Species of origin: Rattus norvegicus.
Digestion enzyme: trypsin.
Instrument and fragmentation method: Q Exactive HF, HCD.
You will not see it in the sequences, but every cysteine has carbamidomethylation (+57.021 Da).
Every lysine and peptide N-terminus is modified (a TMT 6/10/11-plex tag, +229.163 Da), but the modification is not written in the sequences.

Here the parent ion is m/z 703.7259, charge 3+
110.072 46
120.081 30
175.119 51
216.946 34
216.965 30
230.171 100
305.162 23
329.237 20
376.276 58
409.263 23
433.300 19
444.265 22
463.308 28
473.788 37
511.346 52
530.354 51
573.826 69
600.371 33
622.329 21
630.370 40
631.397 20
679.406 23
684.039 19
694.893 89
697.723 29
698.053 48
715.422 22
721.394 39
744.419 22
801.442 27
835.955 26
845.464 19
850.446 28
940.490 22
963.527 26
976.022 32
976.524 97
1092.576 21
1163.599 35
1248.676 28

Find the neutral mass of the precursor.
(m/z − 1.00728) × 3 = 2108.156 Da.

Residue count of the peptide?
Length: 14 residues.

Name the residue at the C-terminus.
R = arginine.

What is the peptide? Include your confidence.
TKEEAELEVNSVFR (confidence 0.99)

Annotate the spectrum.
175.119 y1; 622.329 y5; 721.394 y6; 850.446 y7; 963.527 y8; 1092.576 y9; 1163.599 y10; 409.263 b3++; 473.788 b4++; 573.826 b6++; 630.370 b7++; 694.893 b8++; 744.419 b9++; 801.442 b10++; 305.162 y2-NH3; 835.955 b11-H2O++; 697.723 parent-H2O+++; 698.053 parent-NH3+++; 120.081 F immonium; 230.171 intact tag

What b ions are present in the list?
b3, b4, b6, b7, b8, b9 and b10.

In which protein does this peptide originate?
UMP-CMP kinase 2, mitochondrial (Cmpk2, D3ZC63), residues 394 to 407.

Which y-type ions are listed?
y1, y5, y6, y7, y8, y9 and y10.

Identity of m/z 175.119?
For m/z 175.119, the assignment is y1: the last residue (R), charge 1+.